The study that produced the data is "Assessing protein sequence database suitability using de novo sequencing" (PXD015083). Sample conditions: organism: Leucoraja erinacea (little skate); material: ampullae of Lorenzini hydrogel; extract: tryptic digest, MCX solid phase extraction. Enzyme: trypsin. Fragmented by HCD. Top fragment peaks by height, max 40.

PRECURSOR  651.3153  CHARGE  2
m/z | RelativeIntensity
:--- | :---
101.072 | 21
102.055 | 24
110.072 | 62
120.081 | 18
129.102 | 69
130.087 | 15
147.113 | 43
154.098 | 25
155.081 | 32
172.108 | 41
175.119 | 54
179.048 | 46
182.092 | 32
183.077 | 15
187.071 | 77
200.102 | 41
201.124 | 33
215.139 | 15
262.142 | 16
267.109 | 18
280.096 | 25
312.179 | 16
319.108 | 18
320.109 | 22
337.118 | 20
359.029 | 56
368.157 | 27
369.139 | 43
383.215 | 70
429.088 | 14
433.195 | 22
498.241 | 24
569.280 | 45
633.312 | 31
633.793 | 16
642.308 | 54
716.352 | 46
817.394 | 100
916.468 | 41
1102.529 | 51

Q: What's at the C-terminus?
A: R = arginine.

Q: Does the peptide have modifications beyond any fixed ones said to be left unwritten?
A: Modifications to report: none.

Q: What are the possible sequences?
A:
1. QAGEVTFADAHR (0.99)

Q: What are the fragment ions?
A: y(1) at 175.119; y(2) at 312.179; y(3) at 383.215; y(4) at 498.241; y(5) at 569.280; y(6) at 716.352; y(7) at 817.394; y(8) at 916.468; y(10) at 1102.529; b(2) at 200.102; b(2)-H2O at 182.092; b(2)-NH3 at 183.077; b(4)-H2O at 368.157; b(4)-NH3 at 369.139; a(1) at 101.072; a(2) at 172.108; p-H2O^2 at 642.308; int(GE) at 187.071; int(VT) at 201.124; immonium E at 102.055; immonium H at 110.072; immonium F at 120.081

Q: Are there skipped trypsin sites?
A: No site was missed.

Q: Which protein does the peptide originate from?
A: Serine/arginine-rich splicing factor 5 (SRSF5, Q13243, Homo sapiens), residues 130 to 141; the same sequence is also encoded elsewhere (other genes: 2).